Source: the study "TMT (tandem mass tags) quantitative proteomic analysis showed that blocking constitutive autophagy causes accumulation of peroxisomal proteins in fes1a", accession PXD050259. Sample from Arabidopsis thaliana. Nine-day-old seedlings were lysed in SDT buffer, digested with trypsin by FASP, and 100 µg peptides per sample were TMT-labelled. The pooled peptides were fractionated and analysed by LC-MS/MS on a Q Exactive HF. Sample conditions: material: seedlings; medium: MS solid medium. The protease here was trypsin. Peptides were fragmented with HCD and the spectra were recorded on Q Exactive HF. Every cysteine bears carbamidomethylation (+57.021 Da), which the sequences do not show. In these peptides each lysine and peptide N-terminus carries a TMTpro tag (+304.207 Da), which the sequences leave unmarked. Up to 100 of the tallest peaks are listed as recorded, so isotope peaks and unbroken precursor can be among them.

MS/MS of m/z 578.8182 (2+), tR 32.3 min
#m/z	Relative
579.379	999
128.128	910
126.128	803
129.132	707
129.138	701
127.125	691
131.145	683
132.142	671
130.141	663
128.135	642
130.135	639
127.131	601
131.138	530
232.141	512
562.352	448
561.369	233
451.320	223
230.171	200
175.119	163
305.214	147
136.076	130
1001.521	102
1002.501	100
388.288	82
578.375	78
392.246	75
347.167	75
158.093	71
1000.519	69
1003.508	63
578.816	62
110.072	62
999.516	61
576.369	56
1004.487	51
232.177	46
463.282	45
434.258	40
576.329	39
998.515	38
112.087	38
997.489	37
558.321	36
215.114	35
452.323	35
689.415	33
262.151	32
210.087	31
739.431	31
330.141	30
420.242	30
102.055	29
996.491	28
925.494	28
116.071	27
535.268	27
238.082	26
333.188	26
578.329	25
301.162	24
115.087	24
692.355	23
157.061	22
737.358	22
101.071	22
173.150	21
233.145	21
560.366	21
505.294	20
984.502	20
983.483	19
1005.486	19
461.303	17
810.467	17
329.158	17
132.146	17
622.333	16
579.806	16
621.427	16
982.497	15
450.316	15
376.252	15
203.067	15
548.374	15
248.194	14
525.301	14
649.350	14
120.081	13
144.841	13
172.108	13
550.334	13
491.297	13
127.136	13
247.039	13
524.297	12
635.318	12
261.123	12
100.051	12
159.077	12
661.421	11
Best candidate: SALYAN(+0.98)GR (prob. 0.99)
PTMs: deamidation on N6 | Molecular formula: C44[13C]7H82N12[15N]2O16 | Mass error: +0.8 ppm | Intensity explained: 71% | Backbone bonds with an ion: 7 of 7 | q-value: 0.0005 | Neutral mass: 1155.622 Da | Residues whose order the peaks leave open: none
Labelled peaks: 175.119 is y1 +R, 232.141 is y2 +G, 347.167 is y3 +N(+0.98), 392.246 is b1 +S, 463.282 is b2 +A, 576.369 is b3 +L, 739.431 is b4 +Y, 810.467 is b5 +A, 925.494 is b6 +N(+0.98), 158.093 is y1-NH3, 215.114 is y2-NH3, 329.158 is y3-H2O, 330.141 is y3-NH3, 548.374 is a3, 578.816 is precursor++, 112.087 is imm R-NH3, 136.076 is imm Y, 305.214 is whole tag, 126.128 is reporter ion, 127.125 is reporter ion, 127.131 is reporter ion, 127.136 is reporter ion, 128.128 is reporter ion, 128.135 is reporter ion, 129.132 is reporter ion, 129.138 is reporter ion, 130.135 is reporter ion, 130.141 is reporter ion, 131.138 is reporter ion, 131.145 is reporter ion, 132.142 is reporter ion, 132.146 is reporter ion, 233.145 is y2 isotope